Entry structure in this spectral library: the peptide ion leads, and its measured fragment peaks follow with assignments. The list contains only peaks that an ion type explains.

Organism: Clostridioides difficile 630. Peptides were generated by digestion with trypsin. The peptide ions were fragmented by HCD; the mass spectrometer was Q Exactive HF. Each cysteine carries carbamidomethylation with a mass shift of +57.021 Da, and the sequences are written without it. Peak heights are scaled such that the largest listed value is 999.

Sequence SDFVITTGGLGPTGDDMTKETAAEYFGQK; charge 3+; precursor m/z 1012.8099
120.081	996	imm. F
129.103	92	y1-H2O
130.087	64	y1-NH3
136.076	61	imm. Y
147.113	71	y1
203.066	84	b2
215.140	61	internal IT
219.149	92	internal FV-CO
228.134	320	internal GGL
247.144	56	internal FV
315.168	600	y3-NH3
332.194	216	y3
350.135	999	b3
421.205	117	a4
449.204	724	b4
462.234	54	y4-NH3
479.260	128	y4
642.328	299	y5
663.331	69	b6
994.950	249	y18^2+
1014.482	97	y9
1023.469	339	y19^2+
1137.019	332	y22^2+
1143.531	100	y10
1187.550	74	y23^2+
1238.072	101	y24^2+
1238.582	234	y24^2+ 13C
1294.615	84	y25^2+
1355.636	101	y12-NH3
Chance of being right: 0.99

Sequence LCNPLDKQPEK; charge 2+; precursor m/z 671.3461
129.102	999	y1-H2O
130.087	305	y1-NH3
133.043	119	imm. C(cam)
147.113	386	y1
227.103	115	internal PE
246.128	108	a2
258.144	82	y2-H2O
274.121	823	b2
275.081	243	internal CN
373.207	576	y3
388.169	62	b3
454.266	81	internal PLDK
477.766	110	y8^2+
501.269	81	y4
582.325	259	internal PLDKQ
614.807	104	y10^2+
629.364	108	y5
744.388	117	y6
954.525	816	y8
969.468	68	b8
1051.544	76	y9-NH3
1068.562	370	y9
Chance of being right: 0.99

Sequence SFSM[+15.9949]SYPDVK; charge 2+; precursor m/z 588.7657
120.081	351	imm. F
129.103	502	y1-H2O
130.086	336	y1-NH3
136.076	369	imm. Y
147.113	589	y1
207.113	999	a2
213.088	118	internal PD
235.075	129	internal SM[+15.9949]
235.107	178	b2
246.181	495	y2
251.104	46	internal SY
304.130	38	b3-H2O
312.156	249	internal PDV
458.261	422	y4
621.326	46	y5
708.359	339	y6
791.394	68	y7-CH4SO
855.392	53	y7
878.424	214	y8-CH4SO
942.425	154	y8
Chance of being right: 0.99

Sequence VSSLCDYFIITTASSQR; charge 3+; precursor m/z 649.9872
101.071	34	imm. Q
120.081	530	imm. F
136.076	642	imm. Y
159.112	52	a2
173.093	49	internal TA
173.129	59	internal SL-CO
175.119	209	y1
183.113	33	internal SL-H2O
185.093	68	internal TT-H2O
187.145	207	internal IT-CO
201.124	167	internal SL
203.103	51	internal TT
215.140	69	internal IT
216.098	38	internal SQ
233.166	37	internal FI-CO
256.128	58	b3-H2O
261.160	36	internal FI
274.121	57	internal LC
276.064	65	internal CD
279.096	47	internal DY
390.210	134	y3
426.166	33	internal DYF
439.129	54	internal CDY
477.243	503	y4
548.278	492	y5
586.193	42	internal CDYF
732.370	56	y7-H2O
750.376	999	y7
825.342	53	b7
845.445	45	y8-H2O
863.458	487	y8
944.417	39	a8
954.395	60	b8-H2O
972.409	191	b8
976.538	78	y9
Chance of being right: 0.99

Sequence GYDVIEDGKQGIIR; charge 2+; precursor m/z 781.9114
136.076	172	imm. Y
175.119	142	y1
185.165	50	internal VI-CO
186.124	12	internal GK
187.107	132	internal DV-CO
193.097	368	a2
213.159	17	internal VI
215.102	27	internal DV
221.093	232	b2
243.133	24	internal IE
288.202	77	y2
301.151	14	internal DGK
336.119	999	b3
407.193	200	a4
435.189	222	b4
458.309	103	y4
499.279	20	y9-H2O^2+
508.282	54	y9^2+
520.278	28	a5
548.268	19	b5
564.820	112	y10^2+
586.365	142	y5
614.352	90	y11^2+
671.871	85	y12^2+
714.463	62	y6
754.458	17	y7-NH3
771.485	428	y7
869.483	21	y8-NH3
886.511	364	y8
997.544	98	y9-H2O
998.533	53	y9-NH3
1015.554	784	y9
1110.620	23	y10-H2O
1111.604	27	y10-NH3
1128.638	630	y10
1227.706	53	y11
1342.738	89	y12
Chance of being right: 0.99

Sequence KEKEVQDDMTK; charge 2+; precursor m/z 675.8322
101.108	44	a1
129.103	999	y1-H2O
130.086	195	y1-NH3
147.113	237	y1
240.134	375	b2-H2O
248.161	199	y2
258.146	155	b2
379.203	77	y3
386.242	66	b3
486.739	47	b8^2+
494.229	92	y4
497.269	53	b4-H2O
547.265	165	y9^2+
609.255	78	y5
666.816	51	precursor-H2O^2+
720.295	96	y6-NH3
737.313	95	y6
836.383	294	y7
857.434	47	b7
965.426	338	y8
972.475	75	b8
1093.519	316	y9
1103.509	68	b9
1222.544	145	y10
Chance of being right: 0.99